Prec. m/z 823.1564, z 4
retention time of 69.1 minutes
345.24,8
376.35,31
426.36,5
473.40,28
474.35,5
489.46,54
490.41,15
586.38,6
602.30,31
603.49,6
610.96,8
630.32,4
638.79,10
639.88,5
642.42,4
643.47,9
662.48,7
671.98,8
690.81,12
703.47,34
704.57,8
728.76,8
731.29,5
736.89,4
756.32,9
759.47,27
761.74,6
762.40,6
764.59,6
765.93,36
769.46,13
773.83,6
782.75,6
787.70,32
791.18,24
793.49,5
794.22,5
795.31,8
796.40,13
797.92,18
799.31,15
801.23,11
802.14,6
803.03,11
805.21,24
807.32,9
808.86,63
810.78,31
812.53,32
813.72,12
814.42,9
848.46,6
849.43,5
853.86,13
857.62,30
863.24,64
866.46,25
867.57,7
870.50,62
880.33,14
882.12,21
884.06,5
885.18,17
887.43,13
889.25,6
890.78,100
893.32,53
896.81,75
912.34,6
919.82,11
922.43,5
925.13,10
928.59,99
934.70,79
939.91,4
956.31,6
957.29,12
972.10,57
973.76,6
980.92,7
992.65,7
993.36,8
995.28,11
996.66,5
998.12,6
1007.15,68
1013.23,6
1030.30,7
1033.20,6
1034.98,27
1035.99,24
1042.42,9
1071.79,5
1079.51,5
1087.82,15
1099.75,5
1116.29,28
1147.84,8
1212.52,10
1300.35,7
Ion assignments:
y1 +K[+229.1629]: 376.35
y2 +L: 489.46
y3 +L: 602.30
y4 +T: 703.47
y5 +Y: 866.46
y13++: 810.78
y15++ +QT: 925.13
b1 +[+229.1629]-D: 345.24
b9++: 643.47
b15++: 957.29
b15+++: 638.79
b16++ +V: 1007.15
b17+++ +G: 690.81
b19+++ +PQ: 765.93
b20++ +E: 1212.52
b20+++: 808.86
b21+++ +Y: 863.24
b22+++ +T: 896.81
b23+++ +L: 934.70
b5-H2O: 769.46
y2 iso1: 490.41
y3 iso1: 603.49
y4 iso1: 704.57
y5 iso1: 867.57
Proposed peptides:
  [+229.1629]-DGQPC[+57.0215]MDHDRQTGEGVGPQEYTLLK[+229.1629] (99%)
Theoretical neutral mass: 3288.5909 Da
Precursor mass error: +1.7 ppm
Explained intensity: 39%
Protein match: Leucine--tRNA ligase, cytoplasmic (LARS1, Q9P2J5)
Taxon: Homo sapiens
Measured neutral mass: 3288.596 Da
Order not fixed by the main ion series: G2-D9, Q11-T12, G13-G15, P18-Q19

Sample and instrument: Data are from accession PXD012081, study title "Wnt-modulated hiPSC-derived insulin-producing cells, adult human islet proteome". The origin of the sample is Homo sapiens. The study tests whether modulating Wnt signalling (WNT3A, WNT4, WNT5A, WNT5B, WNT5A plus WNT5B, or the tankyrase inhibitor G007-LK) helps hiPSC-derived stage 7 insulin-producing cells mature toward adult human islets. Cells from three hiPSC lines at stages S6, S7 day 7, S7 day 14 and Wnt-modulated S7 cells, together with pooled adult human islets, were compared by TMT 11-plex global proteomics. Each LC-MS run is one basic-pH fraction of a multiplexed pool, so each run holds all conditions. Sample conditions: run type: fraction series; material: hiPSC-derived pancreatic endocrine cells and adult pancreatic islets (mixed in TMT pool); extract: basic pH reversed-phase peptide fraction. The proteins had been digested by trypsin. For these measurements the instrument was Orbitrap Fusion and fragmentation was done by CID. The fragment scans are low resolution (about ±0.5 m/z).